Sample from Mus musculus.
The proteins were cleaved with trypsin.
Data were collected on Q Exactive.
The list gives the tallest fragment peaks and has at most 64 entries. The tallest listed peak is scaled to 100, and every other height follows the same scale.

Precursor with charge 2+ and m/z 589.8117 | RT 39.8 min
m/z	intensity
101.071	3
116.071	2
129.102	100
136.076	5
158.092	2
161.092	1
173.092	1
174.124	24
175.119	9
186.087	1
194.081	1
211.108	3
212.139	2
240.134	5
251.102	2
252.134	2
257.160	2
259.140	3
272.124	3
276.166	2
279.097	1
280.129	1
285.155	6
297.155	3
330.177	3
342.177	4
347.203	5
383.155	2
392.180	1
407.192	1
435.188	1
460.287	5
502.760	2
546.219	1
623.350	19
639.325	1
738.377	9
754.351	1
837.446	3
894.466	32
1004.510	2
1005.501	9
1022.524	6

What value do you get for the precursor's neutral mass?
1177.609 Da, from (m/z − 1.00728) × 2.

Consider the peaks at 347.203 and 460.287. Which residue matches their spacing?
Taking the difference yields 113.084, in agreement with leucine or isoleucine (L/I), residue mass 113.084.

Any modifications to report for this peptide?
Yes, list carbamidomethylation on the N-terminus.

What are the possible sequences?
(+57.02)-VQGVDYLATR, 0.90

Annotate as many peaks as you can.
Q immonium	101.071
a1	129.102
Y immonium	136.076
y1-NH3	158.092
internal-AT	173.092
y1	175.119
internal-QG	186.087
internal-DY-CO	251.102
a2	257.160
y2-NH3	259.140
internal-GVD	272.124
y2	276.166
internal-DY	279.097
b2	285.155
y3-NH3	330.177
b3	342.177
y3	347.203
internal-DYL	392.180
internal-GVDY	435.188
y4	460.287
y9-H2O^2	502.760
y5	623.350
y6	738.377
y7	837.446
y8	894.466
b9	1004.510
y9-NH3	1005.501
y9	1022.524

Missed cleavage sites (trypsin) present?
No site was missed.